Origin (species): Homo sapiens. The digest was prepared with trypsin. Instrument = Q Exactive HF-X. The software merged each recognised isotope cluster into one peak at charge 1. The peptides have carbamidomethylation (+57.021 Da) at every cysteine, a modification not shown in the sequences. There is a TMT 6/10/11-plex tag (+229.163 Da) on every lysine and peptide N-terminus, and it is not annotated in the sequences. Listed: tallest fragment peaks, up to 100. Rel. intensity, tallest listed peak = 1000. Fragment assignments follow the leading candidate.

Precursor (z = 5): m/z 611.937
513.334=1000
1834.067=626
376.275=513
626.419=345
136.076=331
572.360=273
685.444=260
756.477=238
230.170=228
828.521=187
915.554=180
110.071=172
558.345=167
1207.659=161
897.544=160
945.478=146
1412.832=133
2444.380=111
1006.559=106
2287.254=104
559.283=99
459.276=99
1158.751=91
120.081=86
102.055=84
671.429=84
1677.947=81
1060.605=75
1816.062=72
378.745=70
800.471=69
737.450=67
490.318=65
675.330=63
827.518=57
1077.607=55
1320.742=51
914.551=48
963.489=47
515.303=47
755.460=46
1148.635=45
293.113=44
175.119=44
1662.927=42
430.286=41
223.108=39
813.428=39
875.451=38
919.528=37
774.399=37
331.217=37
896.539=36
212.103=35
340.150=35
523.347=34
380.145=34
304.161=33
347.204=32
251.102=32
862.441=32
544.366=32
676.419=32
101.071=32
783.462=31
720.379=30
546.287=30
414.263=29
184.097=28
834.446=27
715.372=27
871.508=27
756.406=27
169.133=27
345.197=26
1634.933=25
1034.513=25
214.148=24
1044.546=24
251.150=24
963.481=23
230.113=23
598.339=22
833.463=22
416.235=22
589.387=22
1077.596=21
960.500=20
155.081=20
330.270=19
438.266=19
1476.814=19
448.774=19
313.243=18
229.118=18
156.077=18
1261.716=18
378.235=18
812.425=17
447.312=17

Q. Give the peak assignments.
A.
- 101.071: Imm-Q
- 102.055: Imm-E
- 110.071: Imm-H
- 120.081: Imm-F
- 136.076: Imm-Y
- 230.170: intact tag
- 376.275: y1+
- 438.266: b2+
- 490.318: y2+
- 572.360: y3-NH3+
- 589.387: y3+
- 676.419: y4+
- 715.372: b5+
- 834.446: a6+
- 862.441: b6+
- 945.478: b7-H2O+
- 963.489: b7+
- 1044.546: b8-H2O+

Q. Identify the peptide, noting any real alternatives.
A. AHYGGFTVQNEANKYQISVNK
Assignment confidence: high, 99%
Other candidates: -

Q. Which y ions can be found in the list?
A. y1, y2, y3 and y4.

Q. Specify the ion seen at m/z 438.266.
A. Peak at m/z 438.266, assigned b2+: the first 2 residues (AH), charge 1+.